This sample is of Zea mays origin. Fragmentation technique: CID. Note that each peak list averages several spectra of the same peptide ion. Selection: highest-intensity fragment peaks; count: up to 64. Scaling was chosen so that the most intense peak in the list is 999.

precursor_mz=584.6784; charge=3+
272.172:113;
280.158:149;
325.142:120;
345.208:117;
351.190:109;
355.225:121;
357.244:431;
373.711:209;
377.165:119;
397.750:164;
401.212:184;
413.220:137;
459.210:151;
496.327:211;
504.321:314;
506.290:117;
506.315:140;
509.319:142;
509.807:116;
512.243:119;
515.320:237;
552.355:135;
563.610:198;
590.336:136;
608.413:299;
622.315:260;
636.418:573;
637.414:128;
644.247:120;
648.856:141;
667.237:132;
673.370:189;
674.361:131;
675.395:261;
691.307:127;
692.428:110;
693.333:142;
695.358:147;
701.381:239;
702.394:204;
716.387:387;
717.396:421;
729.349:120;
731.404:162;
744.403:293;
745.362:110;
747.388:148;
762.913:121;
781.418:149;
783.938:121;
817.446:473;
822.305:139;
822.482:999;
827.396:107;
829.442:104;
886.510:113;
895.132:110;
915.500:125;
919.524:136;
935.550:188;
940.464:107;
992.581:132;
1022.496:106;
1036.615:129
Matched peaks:
m/z 357.244: y(3)
m/z 504.321: y(4)
m/z 716.387: y(6)
m/z 817.446: y(7)
m/z 636.418: b(6)
m/z 822.482: b(7)
m/z 935.550: b(8)
m/z 1036.615: b(9)
m/z 506.315: b(5)-NH3
m/z 509.807: b(9)-H2O(2+)
m/z 608.413: a(6)
m/z 401.212: internal WLT
m/z 637.414: b(6) 13C
Interpretation: GLRPVLWLTPDFPLK
Estimated confidence: fairly high, 90%
Calculated monoisotopic mass: 1751.0134 Da
Explained intensity: 36%
Residues the ladder does not order: G1-L6, P10-D11, P13-K15